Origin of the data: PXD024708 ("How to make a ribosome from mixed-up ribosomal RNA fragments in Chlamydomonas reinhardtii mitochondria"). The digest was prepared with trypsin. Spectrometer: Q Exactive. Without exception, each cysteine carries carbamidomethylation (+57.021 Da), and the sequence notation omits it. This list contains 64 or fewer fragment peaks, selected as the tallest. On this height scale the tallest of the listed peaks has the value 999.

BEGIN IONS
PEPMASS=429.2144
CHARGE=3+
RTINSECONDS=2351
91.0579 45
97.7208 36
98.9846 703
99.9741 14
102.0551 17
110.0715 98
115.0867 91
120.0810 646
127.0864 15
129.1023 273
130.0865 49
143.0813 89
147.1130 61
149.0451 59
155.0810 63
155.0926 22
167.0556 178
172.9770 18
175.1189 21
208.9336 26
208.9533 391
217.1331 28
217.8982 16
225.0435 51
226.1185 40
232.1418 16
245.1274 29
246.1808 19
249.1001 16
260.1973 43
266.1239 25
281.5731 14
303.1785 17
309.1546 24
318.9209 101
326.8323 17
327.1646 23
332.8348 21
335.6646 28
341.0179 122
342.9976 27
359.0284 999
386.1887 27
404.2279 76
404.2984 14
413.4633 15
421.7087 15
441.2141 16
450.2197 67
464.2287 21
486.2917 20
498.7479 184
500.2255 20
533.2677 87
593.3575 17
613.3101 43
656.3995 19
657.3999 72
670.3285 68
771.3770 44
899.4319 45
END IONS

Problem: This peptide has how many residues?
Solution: 13 residues in total.

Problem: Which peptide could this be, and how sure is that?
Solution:
#1 AAFPGATHETAGR: 0.99

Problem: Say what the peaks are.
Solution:
- 102.0551: imm(E)
- 110.0715: imm(H)
- 115.0867: a2
- 120.0810: imm(F)
- 143.0813: b2
- 175.1189: y1
- 226.1185: PGA internal
- 232.1418: y2
- 303.1785: y3
- 327.1646: PGAT internal
- 332.8348: y10^3
- 335.6646: y6^2
- 386.1887: y7^2
- 404.2279: y4
- 421.7087: y8^2
- 441.2141: y9-H2O^2
- 450.2197: y9^2
- 464.2287: PGATH internal
- 498.7479: y10^2
- 533.2677: y5
- 670.3285: y6
- 771.3770: y7
- 899.4319: y9